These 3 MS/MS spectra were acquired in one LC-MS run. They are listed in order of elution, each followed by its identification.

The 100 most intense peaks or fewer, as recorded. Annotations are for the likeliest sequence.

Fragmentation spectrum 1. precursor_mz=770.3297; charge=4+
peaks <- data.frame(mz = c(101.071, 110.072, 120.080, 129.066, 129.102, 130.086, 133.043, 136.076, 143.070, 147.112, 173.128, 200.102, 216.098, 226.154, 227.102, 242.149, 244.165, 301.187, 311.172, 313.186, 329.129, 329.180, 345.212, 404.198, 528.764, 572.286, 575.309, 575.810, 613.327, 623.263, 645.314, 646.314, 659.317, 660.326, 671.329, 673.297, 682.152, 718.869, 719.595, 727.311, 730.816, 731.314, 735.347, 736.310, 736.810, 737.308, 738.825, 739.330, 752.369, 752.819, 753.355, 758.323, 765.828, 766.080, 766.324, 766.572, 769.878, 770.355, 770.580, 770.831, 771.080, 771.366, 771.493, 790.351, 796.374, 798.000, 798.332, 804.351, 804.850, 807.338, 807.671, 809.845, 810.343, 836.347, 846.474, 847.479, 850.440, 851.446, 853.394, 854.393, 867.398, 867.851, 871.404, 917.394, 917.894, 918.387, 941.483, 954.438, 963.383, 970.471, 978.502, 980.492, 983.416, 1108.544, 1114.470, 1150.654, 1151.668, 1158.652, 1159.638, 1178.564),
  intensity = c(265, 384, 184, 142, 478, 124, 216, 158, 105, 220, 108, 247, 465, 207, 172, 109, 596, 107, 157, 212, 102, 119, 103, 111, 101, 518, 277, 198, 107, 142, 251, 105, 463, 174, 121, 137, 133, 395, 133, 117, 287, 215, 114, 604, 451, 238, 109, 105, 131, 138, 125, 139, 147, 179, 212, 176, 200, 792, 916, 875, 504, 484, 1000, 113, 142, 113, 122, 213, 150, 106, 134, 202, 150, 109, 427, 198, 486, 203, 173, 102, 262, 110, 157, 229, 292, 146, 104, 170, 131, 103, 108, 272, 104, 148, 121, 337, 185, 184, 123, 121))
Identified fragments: 101.07: a2; 110.07: imm H; 120.08: imm F; 129.07: b2; 129.10: y1-H2O; 130.09: y1-NH3; 133.04: imm C(cam); 147.11: y1; 216.10: b3; 226.15: y2-H2O; 227.10: int PE; 244.17: y2; 301.19: a4; 311.17: b4-H2O; 329.13: int PAC[+57.0215]; 329.18: b4; 404.20: y3; 528.76: b10++; 572.29: y5; 623.26: y11++; 645.31: b6; 646.31: b6 iso1; 659.32: y6; 660.33: y6 iso1; 673.30: b12++; 727.31: y13-H2O++; 730.82: b13++; 731.31: b13++ iso1; 736.31: y13++; 736.81: y13++ iso1; 737.31: y13++ iso2; 765.83: precursor-H2O++++; 766.08: precursor-NH3++++; 766.32: precursor-NH3++++ iso1; 766.57: precursor-NH3++++ iso2; 796.37: y7; 804.35: b14++; 804.85: b14++ iso1; 807.34: b21+++; 807.67: b21+++ iso1; 809.85: y14++; 810.34: y14++ iso1; 836.35: b22+++; 853.39: y8; 854.39: y8 iso1; 917.39: b16++; 917.89: b16++ iso1; 918.39: b16++ iso2; 941.48: b9; 954.44: y9; 1114.47: y10
Proposed sequence: AGSIC[+57.0215]RPAKDEC[+57.0215]DFPEMC[+57.0215]TGHSPAC[+57.0215]PK [99%]
Molecular formula: C125H196N38O43S5 | Measured neutral mass: 3077.290 Da

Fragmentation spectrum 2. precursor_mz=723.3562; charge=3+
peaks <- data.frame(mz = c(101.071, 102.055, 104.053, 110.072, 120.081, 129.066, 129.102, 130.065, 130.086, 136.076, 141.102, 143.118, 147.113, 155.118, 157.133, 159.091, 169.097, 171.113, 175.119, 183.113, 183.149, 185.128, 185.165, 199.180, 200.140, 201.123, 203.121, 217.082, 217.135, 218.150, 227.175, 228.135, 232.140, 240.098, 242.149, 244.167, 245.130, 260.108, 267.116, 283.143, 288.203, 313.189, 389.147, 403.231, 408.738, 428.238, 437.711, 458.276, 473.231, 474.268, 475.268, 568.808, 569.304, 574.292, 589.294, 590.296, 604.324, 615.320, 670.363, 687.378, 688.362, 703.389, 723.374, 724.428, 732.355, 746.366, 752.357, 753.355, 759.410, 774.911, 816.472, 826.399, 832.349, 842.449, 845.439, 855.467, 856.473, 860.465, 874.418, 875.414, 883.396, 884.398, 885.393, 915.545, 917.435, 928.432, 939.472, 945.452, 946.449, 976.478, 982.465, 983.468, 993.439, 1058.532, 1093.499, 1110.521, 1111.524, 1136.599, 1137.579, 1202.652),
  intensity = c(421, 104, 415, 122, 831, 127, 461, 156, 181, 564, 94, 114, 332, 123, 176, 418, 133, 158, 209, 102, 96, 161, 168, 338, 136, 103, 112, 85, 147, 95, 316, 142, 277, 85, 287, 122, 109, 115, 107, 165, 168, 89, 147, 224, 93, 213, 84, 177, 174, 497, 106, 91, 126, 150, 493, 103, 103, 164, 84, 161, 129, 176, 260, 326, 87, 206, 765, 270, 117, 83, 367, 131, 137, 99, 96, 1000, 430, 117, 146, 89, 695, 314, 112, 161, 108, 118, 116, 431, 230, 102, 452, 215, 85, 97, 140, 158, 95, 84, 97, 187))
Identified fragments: 101.07: imm Q; 102.06: imm E; 104.05: imm M; 129.10: y1-H2O; 130.09: y1-NH3; 136.08: imm Y; 147.11: y1; 199.18: a2; 200.14: y2-H2O; 201.12: y2-NH3; 218.15: y2; 227.18: b2; 313.19: int QAL; 389.15: int MEQ; 403.23: y4; 474.27: y5; 475.27: y5 iso1; 589.29: y6; 590.30: y6 iso1; 615.32: b5; 746.37: b6; 752.36: y7; 753.36: y7 iso1; 874.42: b7; 875.41: b7 iso1; 883.40: y8; 884.40: y8 iso1; 885.39: y8 iso2; 928.43: b8-NH3; 945.45: b8; 946.45: b8 iso1; 982.47: y9; 983.47: y9 iso1; 1058.53: b9; 1093.50: y10-NH3; 1110.52: y10; 1111.52: y10 iso1
Proposed sequence: LLMEQMQALQVMYDAGQAK [99%]
Molecular formula: C93H154N24O29S3 | Measured neutral mass: 2167.047 Da

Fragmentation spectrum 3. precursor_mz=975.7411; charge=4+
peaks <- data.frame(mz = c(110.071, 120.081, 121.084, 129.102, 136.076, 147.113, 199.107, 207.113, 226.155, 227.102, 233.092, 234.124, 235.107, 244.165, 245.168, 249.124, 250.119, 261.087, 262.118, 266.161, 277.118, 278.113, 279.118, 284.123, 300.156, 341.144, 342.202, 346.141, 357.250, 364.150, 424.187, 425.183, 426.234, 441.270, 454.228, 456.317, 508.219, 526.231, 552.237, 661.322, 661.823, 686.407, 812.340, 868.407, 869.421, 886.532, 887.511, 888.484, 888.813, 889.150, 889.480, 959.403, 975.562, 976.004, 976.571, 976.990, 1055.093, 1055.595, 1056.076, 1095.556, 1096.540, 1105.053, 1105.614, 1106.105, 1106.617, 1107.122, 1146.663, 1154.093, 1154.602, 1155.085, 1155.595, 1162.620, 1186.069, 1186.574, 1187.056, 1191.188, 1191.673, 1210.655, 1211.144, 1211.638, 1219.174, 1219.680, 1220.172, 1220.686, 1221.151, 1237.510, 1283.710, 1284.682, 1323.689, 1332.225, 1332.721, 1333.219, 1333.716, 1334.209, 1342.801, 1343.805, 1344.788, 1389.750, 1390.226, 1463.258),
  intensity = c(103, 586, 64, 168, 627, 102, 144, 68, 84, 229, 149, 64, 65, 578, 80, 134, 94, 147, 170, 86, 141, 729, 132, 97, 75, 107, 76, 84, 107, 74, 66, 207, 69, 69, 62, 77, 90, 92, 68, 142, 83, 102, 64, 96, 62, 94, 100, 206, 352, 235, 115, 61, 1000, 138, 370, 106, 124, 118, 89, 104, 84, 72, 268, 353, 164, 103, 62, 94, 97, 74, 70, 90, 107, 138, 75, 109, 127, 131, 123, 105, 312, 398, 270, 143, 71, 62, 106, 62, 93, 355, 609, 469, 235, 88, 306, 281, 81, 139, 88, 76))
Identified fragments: 110.07: imm H; 120.08: imm F; 121.08: imm F iso1; 129.10: y1-H2O; 136.08: imm Y; 147.11: y1; 199.11: int PE-CO; 207.11: int SF-CO; 226.16: y2-H2O; 227.10: int PE; 234.12: int NF-CO; 235.11: int SF; 244.17: y2; 245.17: y2 iso1; 249.12: int FT; 250.12: a2; 261.09: b2-NH3; 262.12: int NF; 266.16: int HK; 277.12: int FE; 278.11: b2; 279.12: b2 iso1; 284.12: int PEG; 300.16: int DLA; 341.14: int NPE; 342.20: int EVL; 346.14: int SFE-H2O; 357.25: y3; 364.15: int SFE; 424.19: int FEF; 425.18: b3; 454.23: int PEGGI; 456.32: y4; 508.22: b4-H2O; 526.23: b4; 686.41: y6; 886.53: y8; 888.48: y25+++; 888.81: y25+++ iso1; 889.15: y25+++ iso2; 889.48: y25+++ iso3; 1055.09: y19++; 1055.60: y19++ iso1; 1105.61: y20++; 1146.66: y10; 1210.66: y23-NH3++; 1219.17: y23++; 1219.68: y23++ iso1; 1220.17: y23++ iso2; 1237.51: b10; 1283.71: y24++; 1323.69: y25-NH3++; 1332.23: y25++; 1332.72: y25++ iso1; 1333.22: y25++ iso2; 1333.72: y25++ iso3; 1342.80: y12; 1343.81: y12 iso1
Proposed sequence: YNFTSSFEFNPEGGITSDDLAHKPVFLTVTEVLPK [99%]
Molecular formula: C180H267N41O56 | Measured neutral mass: 3898.935 Da

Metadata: Sample organism: Homo sapiens. Recorded for this sample: material: ejaculated spermatozoa. Digestion enzyme: trypsin. Precursor fragmentation: HCD.